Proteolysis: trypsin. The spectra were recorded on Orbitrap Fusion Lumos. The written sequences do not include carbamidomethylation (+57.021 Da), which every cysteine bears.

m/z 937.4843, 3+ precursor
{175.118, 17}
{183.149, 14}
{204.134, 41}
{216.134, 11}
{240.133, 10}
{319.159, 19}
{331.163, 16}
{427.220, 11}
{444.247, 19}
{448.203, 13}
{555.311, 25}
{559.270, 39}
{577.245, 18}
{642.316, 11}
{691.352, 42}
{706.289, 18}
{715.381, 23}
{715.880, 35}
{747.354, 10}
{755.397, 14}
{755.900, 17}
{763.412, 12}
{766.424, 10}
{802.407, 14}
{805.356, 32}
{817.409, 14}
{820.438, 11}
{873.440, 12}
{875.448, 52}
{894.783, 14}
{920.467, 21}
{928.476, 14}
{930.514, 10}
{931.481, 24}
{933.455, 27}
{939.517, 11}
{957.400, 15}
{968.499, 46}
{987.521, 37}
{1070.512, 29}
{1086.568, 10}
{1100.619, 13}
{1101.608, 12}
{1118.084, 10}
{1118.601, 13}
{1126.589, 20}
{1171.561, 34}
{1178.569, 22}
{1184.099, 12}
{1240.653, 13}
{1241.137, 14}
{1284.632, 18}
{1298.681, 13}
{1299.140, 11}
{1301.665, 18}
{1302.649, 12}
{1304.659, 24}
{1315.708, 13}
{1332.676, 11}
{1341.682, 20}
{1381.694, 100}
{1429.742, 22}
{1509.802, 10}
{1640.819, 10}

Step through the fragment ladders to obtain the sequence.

The precursor ion (m/z 937.4843, charge 3+) has a neutral mass of 2809.431 Da.

y series, read from the C-terminus, starting from water plus a proton (19.018):
y2 204.134: +185.116 = a gap consistent with G + K
y3 319.159: +115.025 = D
y4 448.203: +129.044 = E
y5 577.245: +129.042 = E
y6 706.289: +129.044 = E
y7 805.356: +99.067 = V
y8 933.455: +128.099 = K
y9 1070.512: +137.057 = H
y10 1171.561: +101.049 = T
y11 1284.632: +113.071 = L/I
y12 1381.694: +97.062 = P
y13 1509.802: +128.108 = K
From the last y ion to the whole peptide (MH+): 1300.64 = a gap, not read here

Series: b; read from: N-terminus; start: a proton (1.007):
b2 216.134: +215.127 = a gap consistent with K + S
b3 331.163: +115.029 = D
b4 444.247: +113.084 = L/I
b5 559.270: +115.023 = D
b7 747.354: +188.084 = a gap consistent with S + T
b8 875.448: +128.094 = K
b ion 1301.665: +426.217 = a gap, not read here
b ion 1429.742: +128.077 = K

Together the steps give [215.127 Da]DLD[188.084 Da]K[426.217 Da]KPLTHKVEEED[185.116 Da], with each open stretch written as its mass. Any L could be I.

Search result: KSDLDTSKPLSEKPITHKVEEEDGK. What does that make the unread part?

215.127 Da is KS, whose residues add up to 215.127.
188.084 Da is TS, whose residues add up to 188.080.
426.217 Da is PLSE, whose residues add up to 426.211.
185.116 Da is GK, whose residues add up to 185.116.
The peptide's calculated mass is 2809.435 Da.

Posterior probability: 99%
Assigned peaks: 204.134 = y2, 216.134 = b2, 319.159 = y3, 331.163 = b3, 427.220 = b4-17, 444.247 = b4, 448.203 = y4, 555.311 = PLSEK internal, 559.270 = b5, 577.245 = y5, 642.316 = b6-18, 691.352 = y12^2, 706.289 = y6, 715.381 = b13^2, 715.880 = b13^2 13C, 747.354 = b7, 755.397 = y13^2, 755.900 = y13^2 13C, 805.356 = y7, 820.438 = b15^2, 875.448 = b8, 894.783 = y24^3, 930.514 = b17-18^2, 931.481 = precursor-18^3, 933.455 = y8, 939.517 = b17^2, 968.499 = y17^2, 1070.512 = y9, 1118.084 = y20-17^2, 1126.589 = y20^2, 1171.561 = y10, 1184.099 = y21^2, 1240.653 = y22^2, 1284.632 = y11, 1301.665 = b12, 1332.676 = b24^2, 1341.682 = y24^2, 1381.694 = y12, 1429.742 = b13, 1509.802 = y13